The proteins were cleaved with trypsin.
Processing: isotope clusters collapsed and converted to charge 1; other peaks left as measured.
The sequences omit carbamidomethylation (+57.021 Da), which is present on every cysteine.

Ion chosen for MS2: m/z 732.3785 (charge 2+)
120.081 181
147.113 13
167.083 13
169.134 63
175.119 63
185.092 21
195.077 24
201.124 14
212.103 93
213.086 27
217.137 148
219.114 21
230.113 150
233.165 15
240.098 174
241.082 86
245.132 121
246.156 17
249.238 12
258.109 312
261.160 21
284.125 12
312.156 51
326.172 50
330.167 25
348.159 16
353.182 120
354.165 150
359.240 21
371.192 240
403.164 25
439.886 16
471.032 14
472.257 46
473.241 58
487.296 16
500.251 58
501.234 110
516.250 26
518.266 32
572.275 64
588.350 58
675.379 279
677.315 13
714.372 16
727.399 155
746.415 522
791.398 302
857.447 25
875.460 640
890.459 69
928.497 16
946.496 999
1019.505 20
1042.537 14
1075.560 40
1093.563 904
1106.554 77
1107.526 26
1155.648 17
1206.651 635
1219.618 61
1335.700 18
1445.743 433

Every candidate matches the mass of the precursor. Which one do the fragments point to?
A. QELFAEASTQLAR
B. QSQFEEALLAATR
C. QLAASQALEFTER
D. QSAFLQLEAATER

It is A, QELFAEASTQLAR.

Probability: 0.99
Ion assignments: imm F at 120.081 | y1 at 175.119 | int FA at 219.114 | a2 at 230.113 | int LF-CO at 233.165 | b2-H2O at 240.098 | b2-NH3 at 241.082 | y2 at 246.156 | b2 at 258.109 | int LF at 261.160 | int FAE at 348.159 | b3-H2O at 353.182 | b3-NH3 at 354.165 | y3 at 359.240 | b3 at 371.192 | y4 at 487.296 | b4-H2O at 500.251 | b4-NH3 at 501.234 | b4 at 518.266 | b5-NH3 at 572.275 | y5 at 588.350 | y6 at 675.379 | y7 at 746.415 | y8-H2O at 857.447 | y8 at 875.460 | y9 at 946.496 | y10-H2O at 1075.560 | y10 at 1093.563 | y11 at 1206.651 | y12 at 1335.700